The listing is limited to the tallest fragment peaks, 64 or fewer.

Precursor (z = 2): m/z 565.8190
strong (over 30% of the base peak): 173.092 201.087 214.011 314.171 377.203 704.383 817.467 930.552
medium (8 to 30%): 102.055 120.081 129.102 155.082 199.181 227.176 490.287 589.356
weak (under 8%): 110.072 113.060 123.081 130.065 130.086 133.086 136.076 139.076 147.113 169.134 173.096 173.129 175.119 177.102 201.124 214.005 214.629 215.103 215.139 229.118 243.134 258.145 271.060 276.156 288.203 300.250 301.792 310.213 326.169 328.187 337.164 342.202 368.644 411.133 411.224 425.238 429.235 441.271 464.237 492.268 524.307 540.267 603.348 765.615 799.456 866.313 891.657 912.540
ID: AELLRFPER
P(correct): 65%
Fragment assignments: {"b2": 201.087, "y5": 704.383, "y6": 817.467, "a2": 173.092, "y7": 930.552, "b3": 314.171, "internal LL-CO": 199.181, "immonium E": 102.055, "immonium F": 120.081, "internal LL": 227.176, "internal EL": 243.134, "y1": 175.119, "y7-H2O": 912.540, "y6-H2O": 799.456, "internal EL-CO": 215.139}

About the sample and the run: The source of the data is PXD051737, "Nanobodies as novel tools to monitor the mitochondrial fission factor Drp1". Species: Homo sapiens. Experimental condition: strain: HEK293; material: cell lysate pull-down (bound fraction); extract: nanotrap immunoprecipitation. Proteolysis was carried out with trypsin. Analysis was carried out on Q Exactive HF. The peak lists were processed by MaxQuant, which moves fragments of known charge to their 1+ m/z.